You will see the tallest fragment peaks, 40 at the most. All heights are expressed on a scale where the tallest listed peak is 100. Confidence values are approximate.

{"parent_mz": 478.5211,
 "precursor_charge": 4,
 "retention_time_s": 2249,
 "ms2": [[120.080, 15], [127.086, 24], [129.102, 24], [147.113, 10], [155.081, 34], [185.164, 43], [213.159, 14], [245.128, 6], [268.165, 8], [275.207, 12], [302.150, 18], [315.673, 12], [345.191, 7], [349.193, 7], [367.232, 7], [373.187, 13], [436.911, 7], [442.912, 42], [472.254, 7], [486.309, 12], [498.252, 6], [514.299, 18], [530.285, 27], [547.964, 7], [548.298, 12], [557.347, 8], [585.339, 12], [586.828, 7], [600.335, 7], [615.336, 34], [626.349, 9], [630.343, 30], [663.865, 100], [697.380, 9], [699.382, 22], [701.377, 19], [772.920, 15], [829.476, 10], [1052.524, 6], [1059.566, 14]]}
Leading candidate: LVGPFAPGITEKAPEEKK
How sure: 99%
Modified residues: none
Chemical formula: C88H143N21O26
Calculated mass: 1910.0513 Da
Explained intensity: 92%
Protein match: Perilipin-3 (PLIN3, O60664)
Residues: 417-434
Species: Homo sapiens
Order not fixed by the main ion series: L1-V2, T10-E11, P14-E16
Labelled peaks:
- immonium F, 120.08
- int. GP-CO, 127.09
- y1-H2O, 129.10
- y1, 147.11
- int. GP, 155.08
- a2, 185.16
- b2, 213.16
- int. PF, 245.13
- int. PGI, 268.17
- y2, 275.21
- int. GPF, 302.15
- y5++, 315.67
- b4, 367.23
- int. GPFA, 373.19
- y12+++, 442.91
- a5, 486.31
- int. PGITE, 498.25
- b5, 514.30
- y9++, 530.29
- y15+++, 547.96
- y15+++ iso1, 548.30
- b6, 585.34
- y10++, 586.83
- y11++, 615.34
- int. PGITEK, 626.35
- y5, 630.34
- y12++, 663.87
- y13++, 699.38
- y6, 701.38
- y14++, 772.92
- y7, 829.48
- y9, 1059.57

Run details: Biological source: Homo sapiens. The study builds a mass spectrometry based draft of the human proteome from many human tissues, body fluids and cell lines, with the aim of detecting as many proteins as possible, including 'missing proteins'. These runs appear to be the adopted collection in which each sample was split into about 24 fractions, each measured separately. The method of fragmentation was HCD.